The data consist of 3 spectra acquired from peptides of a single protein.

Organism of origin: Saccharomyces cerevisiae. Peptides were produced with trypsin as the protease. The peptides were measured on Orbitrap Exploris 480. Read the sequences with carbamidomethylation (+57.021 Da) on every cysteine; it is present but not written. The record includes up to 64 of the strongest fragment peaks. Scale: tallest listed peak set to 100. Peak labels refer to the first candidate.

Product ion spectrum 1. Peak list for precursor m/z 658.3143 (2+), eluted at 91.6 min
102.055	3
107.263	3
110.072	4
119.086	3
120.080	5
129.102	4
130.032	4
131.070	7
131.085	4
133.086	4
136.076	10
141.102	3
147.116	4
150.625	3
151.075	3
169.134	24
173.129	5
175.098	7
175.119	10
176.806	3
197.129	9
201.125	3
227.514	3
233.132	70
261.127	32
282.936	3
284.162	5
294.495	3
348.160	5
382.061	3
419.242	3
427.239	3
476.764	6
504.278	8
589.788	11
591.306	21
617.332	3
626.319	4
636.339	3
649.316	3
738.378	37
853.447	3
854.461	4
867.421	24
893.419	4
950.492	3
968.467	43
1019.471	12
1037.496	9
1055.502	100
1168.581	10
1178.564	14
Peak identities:
immonium E 102.055
immonium F 120.080
int. LS-CO 173.129
y1 175.119
b2-CH4SO 197.129
int. LS 201.125
a2 233.132
b2 261.127
b3-CH4SO 284.162
b3 348.160
y4 504.278
y5 591.306
precursor-CH4SO++ 626.319
precursor-H2O++ 649.316
y6 738.378
y7 867.421
y8 968.467
y9-H2O 1037.496
y9 1055.502
y10 1168.581
Call: M(ox)LSTEFSSLER
Confidence in the match: 0.99

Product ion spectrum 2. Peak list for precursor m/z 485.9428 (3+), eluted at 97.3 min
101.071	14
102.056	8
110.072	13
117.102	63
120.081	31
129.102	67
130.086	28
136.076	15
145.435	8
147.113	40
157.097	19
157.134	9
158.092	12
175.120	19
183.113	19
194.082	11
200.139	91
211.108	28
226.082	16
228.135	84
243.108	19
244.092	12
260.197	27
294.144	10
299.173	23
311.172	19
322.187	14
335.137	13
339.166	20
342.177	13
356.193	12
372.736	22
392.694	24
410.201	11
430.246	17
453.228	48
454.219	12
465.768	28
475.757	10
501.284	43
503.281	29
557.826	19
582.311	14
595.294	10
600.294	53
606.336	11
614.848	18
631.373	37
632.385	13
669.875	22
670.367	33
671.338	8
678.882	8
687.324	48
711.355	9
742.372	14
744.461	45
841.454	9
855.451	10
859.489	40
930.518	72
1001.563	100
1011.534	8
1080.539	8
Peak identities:
immonium Q 101.071
immonium E 102.056
y1-H2O 129.102
y1-NH3 130.086
y1 147.113
a2 200.139
b2-NH3 211.108
int. NE-H2O 226.082
b2 228.135
int. QN 243.108
int. NE 244.092
y2 260.197
int. NLA 299.173
b3 342.177
int. QNL 356.193
y6++ 372.736
y7++ 430.246
y8++ 465.768
y9++ 501.284
y4 503.281
y10++ 557.826
y11-NH3++ 606.336
y11++ 614.848
y5 631.373
y12-H2O++ 669.875
y12-NH3++ 670.367
y12++ 678.882
y6 744.461
y7 859.489
y8 930.518
y9 1001.563
Call: VQNLAADLKNELK
Confidence in the match: 0.99

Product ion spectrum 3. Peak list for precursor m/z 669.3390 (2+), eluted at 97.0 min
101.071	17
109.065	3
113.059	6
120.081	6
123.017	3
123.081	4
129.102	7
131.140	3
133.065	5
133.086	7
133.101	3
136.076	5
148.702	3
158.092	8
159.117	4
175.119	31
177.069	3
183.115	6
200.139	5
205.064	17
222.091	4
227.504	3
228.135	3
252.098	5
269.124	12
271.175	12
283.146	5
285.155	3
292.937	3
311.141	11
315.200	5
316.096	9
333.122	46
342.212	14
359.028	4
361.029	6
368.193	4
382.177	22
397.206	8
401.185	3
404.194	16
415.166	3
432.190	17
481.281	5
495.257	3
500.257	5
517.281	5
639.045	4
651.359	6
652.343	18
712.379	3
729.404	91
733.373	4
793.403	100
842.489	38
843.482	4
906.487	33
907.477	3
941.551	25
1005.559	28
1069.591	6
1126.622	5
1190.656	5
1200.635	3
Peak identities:
immonium Q 101.071
immonium F 120.081
y1-NH3 158.092
y1 175.119
a2 177.069
int. QV-CO 200.139
b2 205.064
int. QV 228.135
b3-CH4SO 269.124
y2-NH3 271.175
int. GQV 285.155
b3-NH3 316.096
b3 333.122
b4-CH4SO 368.193
y6++ 397.206
a4 404.194
b4-NH3 415.166
b4 432.190
y6-CH4SO 729.404
y6 793.403
y7-CH4SO 842.489
y7 906.487
y8-CH4SO 941.551
y8 1005.559
Call: M(ox)GQVLPFNM(ox)IR
Confidence in the match: 0.99

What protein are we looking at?
Meiotic sister-chromatid recombination protein 6, mitochondrial (MSC6, Q08818).

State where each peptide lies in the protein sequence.
VQNLAADLKNELK (57-69), MGQVLPFNMIR (222-232), MLSTEFSSLER (234-244).

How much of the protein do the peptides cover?
5% of the protein: 35 of 692 residues.